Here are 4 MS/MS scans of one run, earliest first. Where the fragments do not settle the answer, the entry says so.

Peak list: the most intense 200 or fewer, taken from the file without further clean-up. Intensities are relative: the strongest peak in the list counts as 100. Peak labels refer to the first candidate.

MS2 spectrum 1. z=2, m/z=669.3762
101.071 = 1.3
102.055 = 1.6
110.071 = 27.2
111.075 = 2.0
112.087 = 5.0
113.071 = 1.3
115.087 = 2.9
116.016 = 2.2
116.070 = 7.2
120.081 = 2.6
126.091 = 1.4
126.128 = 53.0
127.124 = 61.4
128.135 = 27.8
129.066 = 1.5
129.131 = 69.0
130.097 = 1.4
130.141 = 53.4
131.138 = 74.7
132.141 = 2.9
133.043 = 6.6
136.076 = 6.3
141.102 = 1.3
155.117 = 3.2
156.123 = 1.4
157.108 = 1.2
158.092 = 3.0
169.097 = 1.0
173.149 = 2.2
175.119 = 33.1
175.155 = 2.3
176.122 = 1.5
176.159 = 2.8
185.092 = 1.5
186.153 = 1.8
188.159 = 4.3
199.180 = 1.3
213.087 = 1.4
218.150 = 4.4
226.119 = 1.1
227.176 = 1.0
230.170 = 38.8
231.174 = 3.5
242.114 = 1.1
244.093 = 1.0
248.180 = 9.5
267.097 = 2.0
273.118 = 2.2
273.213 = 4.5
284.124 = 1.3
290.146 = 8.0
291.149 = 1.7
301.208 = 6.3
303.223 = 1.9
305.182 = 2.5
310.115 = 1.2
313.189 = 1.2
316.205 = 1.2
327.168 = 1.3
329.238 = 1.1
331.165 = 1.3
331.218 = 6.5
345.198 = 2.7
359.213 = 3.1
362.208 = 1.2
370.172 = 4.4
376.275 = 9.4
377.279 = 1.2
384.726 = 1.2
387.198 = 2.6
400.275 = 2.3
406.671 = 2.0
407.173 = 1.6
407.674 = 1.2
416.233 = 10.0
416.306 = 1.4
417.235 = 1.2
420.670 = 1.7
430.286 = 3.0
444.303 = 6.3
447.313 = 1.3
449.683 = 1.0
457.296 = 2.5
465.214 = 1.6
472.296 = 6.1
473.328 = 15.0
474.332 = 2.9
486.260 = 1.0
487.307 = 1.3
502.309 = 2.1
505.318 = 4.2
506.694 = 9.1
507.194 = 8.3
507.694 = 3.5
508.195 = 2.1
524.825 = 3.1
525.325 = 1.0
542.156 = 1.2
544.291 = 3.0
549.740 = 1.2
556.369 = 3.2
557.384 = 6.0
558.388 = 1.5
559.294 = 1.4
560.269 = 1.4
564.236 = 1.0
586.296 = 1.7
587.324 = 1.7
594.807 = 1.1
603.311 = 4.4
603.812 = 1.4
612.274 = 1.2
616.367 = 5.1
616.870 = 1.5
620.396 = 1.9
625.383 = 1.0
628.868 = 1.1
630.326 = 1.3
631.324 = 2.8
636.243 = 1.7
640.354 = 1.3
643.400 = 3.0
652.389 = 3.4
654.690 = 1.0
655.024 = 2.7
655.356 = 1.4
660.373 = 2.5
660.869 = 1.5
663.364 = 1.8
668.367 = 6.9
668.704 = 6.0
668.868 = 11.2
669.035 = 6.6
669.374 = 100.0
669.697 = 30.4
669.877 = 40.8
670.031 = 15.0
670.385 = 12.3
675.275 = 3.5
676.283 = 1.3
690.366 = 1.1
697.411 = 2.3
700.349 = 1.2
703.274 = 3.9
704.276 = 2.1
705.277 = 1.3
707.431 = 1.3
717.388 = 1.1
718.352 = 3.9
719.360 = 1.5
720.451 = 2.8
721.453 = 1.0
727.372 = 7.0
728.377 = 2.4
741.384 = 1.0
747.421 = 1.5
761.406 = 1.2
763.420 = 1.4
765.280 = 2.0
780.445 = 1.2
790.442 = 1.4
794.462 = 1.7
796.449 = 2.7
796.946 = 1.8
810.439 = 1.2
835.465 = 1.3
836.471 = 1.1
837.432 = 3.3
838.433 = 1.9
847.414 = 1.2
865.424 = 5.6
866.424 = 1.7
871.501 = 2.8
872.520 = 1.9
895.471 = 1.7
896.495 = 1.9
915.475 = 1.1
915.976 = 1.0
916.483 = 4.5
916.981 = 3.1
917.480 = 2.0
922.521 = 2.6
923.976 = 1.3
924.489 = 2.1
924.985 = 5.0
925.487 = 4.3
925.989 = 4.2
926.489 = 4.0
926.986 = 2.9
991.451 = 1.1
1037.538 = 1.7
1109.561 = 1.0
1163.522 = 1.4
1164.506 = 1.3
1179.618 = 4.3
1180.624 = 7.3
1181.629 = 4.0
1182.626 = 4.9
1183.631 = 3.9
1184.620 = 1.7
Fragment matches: 376.275: y1+; 473.328: y2+; 620.396: y3+; 707.431: y4+; 794.462: y5+; 922.521: y6+; 1037.538: y7+; 301.208: b1+; 416.233: b2+; 544.291: b3+; 631.324: b4+; 718.352: b5+; 865.424: b6+; 700.349: b5-H2O+; 847.414: b6-H2O+; 273.213: a1+; 690.366: a5+; 837.432: a6+; 660.373: precursor-H2O++; 669.374: precursor++; 101.071: immonium Q; 120.081: immonium F; 230.170: whole tag; 126.128: tag reporter; 127.124: tag reporter; 128.135: tag reporter; 129.131: tag reporter; 130.141: tag reporter; 131.138: tag reporter; 132.141: tag reporter 13C; 231.174: whole tag 13C; 377.279: y1+ 13C; 417.235: b2+ 13C; 474.332: y2+ 13C; 660.869: precursor-H2O++ 13C; 669.877: precursor++ 13C; 719.360: b5+ 13C; 838.433: a6+ 13C; 866.424: b6+ 13C
Best hit: (tmt)-ADQSSFPK(tmt)
Confidence: very strong, 99%
Other possibilities: none found

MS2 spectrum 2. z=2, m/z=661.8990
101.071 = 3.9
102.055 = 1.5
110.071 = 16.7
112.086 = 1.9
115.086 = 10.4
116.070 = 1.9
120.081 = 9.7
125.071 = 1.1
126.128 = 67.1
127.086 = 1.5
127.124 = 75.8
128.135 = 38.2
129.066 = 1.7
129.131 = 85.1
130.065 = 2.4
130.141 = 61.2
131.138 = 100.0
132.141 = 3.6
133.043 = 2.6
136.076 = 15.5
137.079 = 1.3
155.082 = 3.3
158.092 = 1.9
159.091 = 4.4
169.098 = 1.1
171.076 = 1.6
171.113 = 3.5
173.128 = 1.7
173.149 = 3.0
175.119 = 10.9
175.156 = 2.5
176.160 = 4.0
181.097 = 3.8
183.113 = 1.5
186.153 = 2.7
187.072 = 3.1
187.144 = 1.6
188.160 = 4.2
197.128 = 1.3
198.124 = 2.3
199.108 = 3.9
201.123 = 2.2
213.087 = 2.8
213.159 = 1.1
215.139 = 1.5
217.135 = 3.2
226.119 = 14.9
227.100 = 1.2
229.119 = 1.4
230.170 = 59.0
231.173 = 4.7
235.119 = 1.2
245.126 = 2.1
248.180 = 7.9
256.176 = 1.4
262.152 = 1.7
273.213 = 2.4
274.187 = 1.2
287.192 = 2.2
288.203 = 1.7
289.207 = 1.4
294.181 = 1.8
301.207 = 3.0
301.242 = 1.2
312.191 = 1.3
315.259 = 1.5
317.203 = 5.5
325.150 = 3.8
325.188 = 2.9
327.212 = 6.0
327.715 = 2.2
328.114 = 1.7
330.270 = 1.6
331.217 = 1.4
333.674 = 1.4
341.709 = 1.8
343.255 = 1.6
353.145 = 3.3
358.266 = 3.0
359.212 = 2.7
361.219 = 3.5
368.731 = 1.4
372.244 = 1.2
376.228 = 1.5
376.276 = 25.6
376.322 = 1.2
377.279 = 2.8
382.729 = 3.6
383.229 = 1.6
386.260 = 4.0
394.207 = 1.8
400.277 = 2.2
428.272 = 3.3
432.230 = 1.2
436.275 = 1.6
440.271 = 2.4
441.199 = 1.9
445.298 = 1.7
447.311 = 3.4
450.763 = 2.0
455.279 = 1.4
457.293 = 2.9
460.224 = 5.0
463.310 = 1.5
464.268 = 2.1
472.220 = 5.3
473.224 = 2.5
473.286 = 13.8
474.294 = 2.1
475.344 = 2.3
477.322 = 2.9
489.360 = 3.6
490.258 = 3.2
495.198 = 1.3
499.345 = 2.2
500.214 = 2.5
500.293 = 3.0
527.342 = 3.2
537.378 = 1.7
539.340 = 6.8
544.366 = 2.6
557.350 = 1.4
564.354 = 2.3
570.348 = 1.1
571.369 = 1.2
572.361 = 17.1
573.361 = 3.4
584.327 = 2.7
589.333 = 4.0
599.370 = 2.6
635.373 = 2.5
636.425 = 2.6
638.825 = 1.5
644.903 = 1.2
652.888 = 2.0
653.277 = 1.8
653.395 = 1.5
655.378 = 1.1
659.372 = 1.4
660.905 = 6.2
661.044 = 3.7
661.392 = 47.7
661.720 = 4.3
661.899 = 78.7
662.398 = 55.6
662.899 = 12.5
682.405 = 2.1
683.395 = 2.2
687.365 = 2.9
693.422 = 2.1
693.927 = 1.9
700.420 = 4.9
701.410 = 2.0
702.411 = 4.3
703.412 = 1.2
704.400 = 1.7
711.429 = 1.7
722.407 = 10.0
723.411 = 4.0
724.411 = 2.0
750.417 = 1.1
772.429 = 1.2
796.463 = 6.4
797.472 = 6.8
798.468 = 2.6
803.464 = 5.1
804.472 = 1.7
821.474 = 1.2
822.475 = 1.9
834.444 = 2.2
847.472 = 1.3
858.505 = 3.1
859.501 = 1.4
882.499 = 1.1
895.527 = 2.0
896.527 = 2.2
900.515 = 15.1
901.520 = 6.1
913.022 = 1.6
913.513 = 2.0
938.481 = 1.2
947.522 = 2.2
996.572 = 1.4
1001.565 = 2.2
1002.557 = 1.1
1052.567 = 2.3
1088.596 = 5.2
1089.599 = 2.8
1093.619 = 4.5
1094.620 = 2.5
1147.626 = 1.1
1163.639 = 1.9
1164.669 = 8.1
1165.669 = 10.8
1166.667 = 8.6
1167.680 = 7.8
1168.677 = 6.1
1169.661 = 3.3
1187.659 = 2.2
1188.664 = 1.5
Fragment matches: 376.276: y1+; 489.360: y2+; 636.425: y3+; 796.463: y4+; 895.527: y5+; 996.572: y6+; 428.272: b2+; 527.342: b3+; 687.365: b4+; 834.444: b5+; 947.522: b6+; 358.266: y1-H2O+; 400.277: a2+; 499.345: a3+; 659.372: a4+; 652.888: precursor-H2O++; 661.899: precursor++; 120.081: immonium F; 133.043: immonium C(cam); 230.170: whole tag; 126.128: tag reporter; 127.124: tag reporter; 128.135: tag reporter; 129.131: tag reporter; 130.141: tag reporter; 131.138: tag reporter; 132.141: tag reporter 13C; 231.173: whole tag 13C; 377.279: y1+ 13C; 653.395: precursor-H2O++ 13C; 662.398: precursor++ 13C; 662.899: precursor++ 13C2; 896.527: y5+ 13C
Best hit: (tmt)-PTVC(cam)FLK(tmt)
Confidence: weak, 40%
Other possibilities: anything else (weak, 60%)

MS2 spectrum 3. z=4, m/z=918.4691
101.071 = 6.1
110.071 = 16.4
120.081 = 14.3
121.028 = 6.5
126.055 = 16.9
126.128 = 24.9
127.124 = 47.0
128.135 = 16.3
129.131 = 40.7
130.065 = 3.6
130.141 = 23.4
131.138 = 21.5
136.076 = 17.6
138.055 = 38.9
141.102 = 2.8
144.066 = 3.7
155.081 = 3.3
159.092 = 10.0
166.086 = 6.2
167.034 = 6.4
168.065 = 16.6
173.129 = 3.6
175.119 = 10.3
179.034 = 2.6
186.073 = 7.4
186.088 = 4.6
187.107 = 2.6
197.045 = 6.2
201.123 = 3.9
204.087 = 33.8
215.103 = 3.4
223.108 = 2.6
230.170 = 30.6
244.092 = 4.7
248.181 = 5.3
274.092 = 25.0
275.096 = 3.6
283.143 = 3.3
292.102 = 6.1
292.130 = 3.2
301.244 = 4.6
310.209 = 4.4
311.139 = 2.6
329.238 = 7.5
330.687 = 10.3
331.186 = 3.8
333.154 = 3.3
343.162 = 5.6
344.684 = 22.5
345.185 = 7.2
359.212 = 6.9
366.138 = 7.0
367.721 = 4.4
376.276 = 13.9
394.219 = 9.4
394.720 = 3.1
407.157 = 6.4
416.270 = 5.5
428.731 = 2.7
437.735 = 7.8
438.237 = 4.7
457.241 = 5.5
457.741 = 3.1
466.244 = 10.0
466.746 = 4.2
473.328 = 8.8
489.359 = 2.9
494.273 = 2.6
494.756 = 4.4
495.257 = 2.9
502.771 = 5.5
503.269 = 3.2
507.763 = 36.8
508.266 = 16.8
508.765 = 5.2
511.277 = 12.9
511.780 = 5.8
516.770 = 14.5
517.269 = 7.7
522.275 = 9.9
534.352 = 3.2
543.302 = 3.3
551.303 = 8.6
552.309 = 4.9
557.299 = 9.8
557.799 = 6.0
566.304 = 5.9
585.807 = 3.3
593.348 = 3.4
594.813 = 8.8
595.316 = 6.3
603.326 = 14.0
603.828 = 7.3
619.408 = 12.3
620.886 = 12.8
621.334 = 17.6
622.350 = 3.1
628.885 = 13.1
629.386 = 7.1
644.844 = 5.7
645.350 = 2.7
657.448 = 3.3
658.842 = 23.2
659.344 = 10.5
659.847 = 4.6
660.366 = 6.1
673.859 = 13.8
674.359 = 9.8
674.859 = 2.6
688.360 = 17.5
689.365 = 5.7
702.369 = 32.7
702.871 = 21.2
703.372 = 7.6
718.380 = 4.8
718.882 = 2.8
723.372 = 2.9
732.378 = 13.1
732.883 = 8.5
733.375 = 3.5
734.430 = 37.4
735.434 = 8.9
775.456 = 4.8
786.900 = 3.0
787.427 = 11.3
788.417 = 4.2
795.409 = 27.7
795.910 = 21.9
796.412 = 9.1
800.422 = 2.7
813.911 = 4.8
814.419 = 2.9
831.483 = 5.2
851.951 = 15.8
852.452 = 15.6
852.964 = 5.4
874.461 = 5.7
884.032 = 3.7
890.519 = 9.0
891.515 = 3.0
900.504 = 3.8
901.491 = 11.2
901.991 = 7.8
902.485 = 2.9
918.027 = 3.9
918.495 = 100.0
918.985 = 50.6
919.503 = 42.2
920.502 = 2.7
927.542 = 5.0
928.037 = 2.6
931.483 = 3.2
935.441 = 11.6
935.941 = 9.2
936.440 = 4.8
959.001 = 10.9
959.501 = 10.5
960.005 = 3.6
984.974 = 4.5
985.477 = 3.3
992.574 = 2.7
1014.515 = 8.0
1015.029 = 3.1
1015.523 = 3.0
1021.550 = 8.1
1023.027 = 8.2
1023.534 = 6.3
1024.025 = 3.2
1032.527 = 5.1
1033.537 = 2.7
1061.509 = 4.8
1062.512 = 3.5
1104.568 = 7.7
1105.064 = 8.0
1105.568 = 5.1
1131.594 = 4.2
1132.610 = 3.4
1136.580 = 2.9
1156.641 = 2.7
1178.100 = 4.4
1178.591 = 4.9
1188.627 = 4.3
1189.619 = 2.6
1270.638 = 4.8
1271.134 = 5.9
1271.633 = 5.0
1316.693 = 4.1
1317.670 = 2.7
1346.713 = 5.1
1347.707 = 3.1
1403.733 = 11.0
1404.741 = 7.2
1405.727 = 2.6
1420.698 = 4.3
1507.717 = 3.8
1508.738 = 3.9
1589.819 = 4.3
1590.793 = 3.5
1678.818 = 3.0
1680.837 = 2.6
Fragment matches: 175.119: y1+; 619.408: y3+; 310.209: y3++; 734.430: y4+; 367.721: y4++; 1021.550: y7+; 511.277: y7++; 1136.580: y8+; 1346.713: y10+; 673.859: y10++; 1403.733: y11+; 702.369: y11++; 1589.819: y12+; 795.409: y12++; 851.951: y13++; 901.491: y14++; 959.001: y15++; 1023.027: y16++; 1104.568: y17++; 1178.100: y18++; 1270.638: y20++; 551.303: b3+; 688.360: b4+; 344.684: b4++; 787.427: b5+; 394.219: b5++; 874.461: b6+; 437.735: b6++; 931.483: b7+; 466.244: b7++; 1032.527: b8+; 516.770: b8++; 1131.594: b9+; 566.304: b9++; 1188.627: b10+; 594.813: b10++; 1316.693: b11+; 658.842: b11++; 732.378: b12++; 813.911: b13++; 935.441: b15++; 984.974: b16++; 359.212: y4-NH3++; 502.771: y7-NH3++; 786.900: y12-NH3++; 428.731: b6-H2O++; 457.241: b7-H2O++; 1014.515: b8-H2O+; 507.763: b8-H2O++; 557.299: b9-H2O++; 585.807: b10-H2O++; 723.372: b12-H2O++; 660.366: a4+; 155.081: internal-GP; 173.129: internal-TV-CO; 186.088: internal-GQ; 187.107: internal-VS; 201.123: internal-TV; 215.103: internal-DV; 244.092: internal-QD; 283.143: internal-FY-CO; 292.130: internal-YQ; 311.139: internal-FY; 333.154: internal-GQF; 343.162: internal-QDV; 407.157: internal-YQD; 101.071: immonium Q; 110.071: immonium H; 120.081: immonium F; 136.076: immonium Y; 159.092: immonium W; 230.170: whole tag; 126.128: tag reporter; 127.124: tag reporter; 128.135: tag reporter; 129.131: tag reporter; 130.141: tag reporter; 131.138: tag reporter; 345.185: b4++ 13C; 394.720: b5++ 13C; 438.237: b6++ 13C; 457.741: b7-H2O++ 13C; 466.746: b7++ 13C; 503.269: y7-NH3++ 13C; 508.266: b8-H2O++ 13C; 508.765: b8-H2O++ 13C2; 511.780: y7++ 13C; 517.269: b8++ 13C; 552.309: b3+ 13C; 557.799: b9-H2O++ 13C; 595.316: b10++ 13C; 659.344: b11++ 13C; 659.847: b11++ 13C2; 674.359: y10++ 13C; 674.859: y10++ 13C2; 689.365: b4+ 13C; 702.871: y11++ 13C; 703.372: y11++ 13C2; 732.883: b12++ 13C; 735.434: y4+ 13C; 795.910: y12++ 13C; 796.412: y12++ 13C2; 814.419: b13++ 13C; 852.452: y13++ 13C; 901.991: y14++ 13C; 902.485: y14++ 13C2; 935.941: b15++ 13C; 936.440: b15++ 13C2; 959.501: y15++ 13C; 960.005: y15++ 13C2; 985.477: b16++ 13C; 1015.523: b8-H2O+ 13C; 1023.534: y16++ 13C; 1033.537: b8+ 13C; 1105.064: y17++ 13C; 1105.568: y17++ 13C2; 1271.134: y20++ 13C; 1271.633: y20++ 13C2; 1347.707: y10+ 13C; 1404.741: y11+ 13C
Best hit: (tmt)-FSSHVSGTVGQFYQDVLWGPLDTADDSK(tmt)R
Confidence: moderate, 75%
Other possibilities: anything else (very weak, 25%)

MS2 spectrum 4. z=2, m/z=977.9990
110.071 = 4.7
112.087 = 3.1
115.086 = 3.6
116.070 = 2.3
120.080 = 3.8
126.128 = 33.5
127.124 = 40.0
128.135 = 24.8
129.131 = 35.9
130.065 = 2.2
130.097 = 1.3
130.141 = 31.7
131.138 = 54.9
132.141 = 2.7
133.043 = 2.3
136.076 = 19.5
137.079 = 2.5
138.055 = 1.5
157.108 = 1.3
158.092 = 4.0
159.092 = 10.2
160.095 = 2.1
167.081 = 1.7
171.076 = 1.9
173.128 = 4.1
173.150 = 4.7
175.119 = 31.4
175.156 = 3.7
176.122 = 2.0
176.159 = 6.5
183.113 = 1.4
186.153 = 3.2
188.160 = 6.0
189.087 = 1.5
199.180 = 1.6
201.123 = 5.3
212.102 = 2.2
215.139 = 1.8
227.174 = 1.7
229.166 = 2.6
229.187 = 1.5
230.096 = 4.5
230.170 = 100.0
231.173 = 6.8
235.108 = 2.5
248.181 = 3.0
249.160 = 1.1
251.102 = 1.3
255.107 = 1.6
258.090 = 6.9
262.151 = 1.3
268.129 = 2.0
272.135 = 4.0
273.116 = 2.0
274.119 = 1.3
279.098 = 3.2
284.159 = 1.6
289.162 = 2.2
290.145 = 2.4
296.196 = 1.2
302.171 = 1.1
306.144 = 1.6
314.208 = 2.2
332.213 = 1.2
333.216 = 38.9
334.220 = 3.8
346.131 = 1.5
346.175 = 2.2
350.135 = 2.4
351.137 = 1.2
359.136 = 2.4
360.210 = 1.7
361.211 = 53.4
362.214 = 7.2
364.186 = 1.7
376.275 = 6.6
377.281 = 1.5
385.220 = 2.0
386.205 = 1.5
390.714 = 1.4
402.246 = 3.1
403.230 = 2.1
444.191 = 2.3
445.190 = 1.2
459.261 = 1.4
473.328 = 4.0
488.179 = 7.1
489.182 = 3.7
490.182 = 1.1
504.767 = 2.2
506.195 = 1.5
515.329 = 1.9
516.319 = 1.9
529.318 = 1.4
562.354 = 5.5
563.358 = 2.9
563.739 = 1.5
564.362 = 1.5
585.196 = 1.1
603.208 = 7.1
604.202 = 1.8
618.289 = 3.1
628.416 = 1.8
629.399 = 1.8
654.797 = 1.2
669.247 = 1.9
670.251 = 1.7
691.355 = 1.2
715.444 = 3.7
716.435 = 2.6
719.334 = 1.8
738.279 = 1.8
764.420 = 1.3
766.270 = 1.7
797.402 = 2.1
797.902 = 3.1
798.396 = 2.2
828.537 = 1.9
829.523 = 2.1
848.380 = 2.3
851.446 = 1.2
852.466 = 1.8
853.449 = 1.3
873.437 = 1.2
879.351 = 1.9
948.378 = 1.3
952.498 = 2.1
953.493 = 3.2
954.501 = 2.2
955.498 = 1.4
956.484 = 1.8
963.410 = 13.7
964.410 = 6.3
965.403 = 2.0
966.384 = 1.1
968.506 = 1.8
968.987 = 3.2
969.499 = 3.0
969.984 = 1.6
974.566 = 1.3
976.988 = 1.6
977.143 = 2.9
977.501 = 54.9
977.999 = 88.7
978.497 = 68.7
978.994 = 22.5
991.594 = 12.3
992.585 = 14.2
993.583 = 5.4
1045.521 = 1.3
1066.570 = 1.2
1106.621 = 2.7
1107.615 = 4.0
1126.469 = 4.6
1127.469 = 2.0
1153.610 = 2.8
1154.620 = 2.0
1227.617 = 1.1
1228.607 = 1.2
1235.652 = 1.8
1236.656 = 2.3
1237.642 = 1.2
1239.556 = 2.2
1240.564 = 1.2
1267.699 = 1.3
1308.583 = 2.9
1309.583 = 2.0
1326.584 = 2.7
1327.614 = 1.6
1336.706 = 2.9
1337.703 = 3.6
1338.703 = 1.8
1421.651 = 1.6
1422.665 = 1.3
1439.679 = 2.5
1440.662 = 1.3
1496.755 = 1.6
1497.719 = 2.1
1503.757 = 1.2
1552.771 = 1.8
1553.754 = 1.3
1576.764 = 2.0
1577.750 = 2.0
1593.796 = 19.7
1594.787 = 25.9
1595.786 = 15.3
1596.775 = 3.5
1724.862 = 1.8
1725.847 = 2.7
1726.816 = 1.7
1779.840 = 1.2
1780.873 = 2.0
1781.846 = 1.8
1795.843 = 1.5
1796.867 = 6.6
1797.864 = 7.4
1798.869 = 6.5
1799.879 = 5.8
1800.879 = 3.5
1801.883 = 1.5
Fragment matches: 175.119: y1+; 289.162: y2+; 402.246: y3+; 515.329: y4+; 628.416: y5+; 715.444: y6+; 828.537: y7+; 991.594: y8+; 1106.621: y9+; 1235.652: y10+; 1336.706: y11+; 1496.755: y12+; 1593.796: y13+; 797.402: y13++; 361.211: b1+; 618.289: b3+; 719.334: b4+; 848.380: b5+; 963.410: b6+; 1126.469: b7+; 1239.556: b8+; 1326.584: b9+; 1439.679: b10+; 1552.771: b11+; 157.108: y1-H2O+; 158.092: y1-NH3+; 272.135: y2-NH3+; 385.220: y3-NH3+; 974.566: y8-NH3+; 1576.764: y13-NH3+; 1308.583: b9-H2O+; 1421.651: b10-H2O+; 333.216: a1+; 968.506: precursor-H2O++; 968.987: precursor-NH3++; 977.501: precursor++; 173.128: internal-LS-CO; 183.113: internal-LS-H2O; 199.180: internal-LI-CO; 201.123: internal-LS; 227.174: internal-LI; 230.096: internal-PC(cam)-CO; 251.102: internal-DY-CO; 258.090: internal-PC(cam); 279.098: internal-DY; 296.196: internal-LSL-H2O; 314.208: internal-LSL; 346.175: internal-YLS-H2O; 359.136: internal-PC(cam)T; 364.186: internal-YLS; 488.179: internal-PC(cam)TE; 603.208: internal-PC(cam)TED; 766.270: internal-PC(cam)TEDY; 112.087: immonium R-NH3; 133.043: immonium C(cam); 136.076: immonium Y; 230.170: whole tag; 126.128: tag reporter; 127.124: tag reporter; 128.135: tag reporter; 129.131: tag reporter; 130.141: tag reporter; 131.138: tag reporter; 132.141: tag reporter 13C; 137.079: immonium Y 13C; 176.122: y1+ 13C; 231.173: whole tag 13C; 334.220: a1+ 13C; 362.214: b1+ 13C; 489.182: internal-PC(cam)TE 13C; 490.182: internal-PC(cam)TE 13C2; 797.902: y13++ 13C; 964.410: b6+ 13C; 977.999: precursor++ 13C; 978.497: precursor++ 13C2; 978.994: precursor++ 13C3; 1107.615: y9+ 13C; 1127.469: b7+ 13C; 1236.656: y10+ 13C; 1240.564: b8+ 13C; 1309.583: b9-H2O+ 13C; 1337.703: y11+ 13C; 1338.703: y11+ 13C2; 1422.665: b10-H2O+ 13C; 1594.787: y13+ 13C; 1595.786: y13+ 13C2
Best hit: (tmt)-MPC(cam)TEDYLSLILNR with an M+1 precursor
Confidence: strong, 85%
Other possibilities: anything else (very weak, 15%)

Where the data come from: In terms of species, the sample is from Bos taurus. Conditions of this sample: material: serum; time: 12-24 h after calving; mixed groups: retained placenta and physiologic puerperium samples plus pooled internal standard. Protease: trypsin. Data acquired on Q Exactive.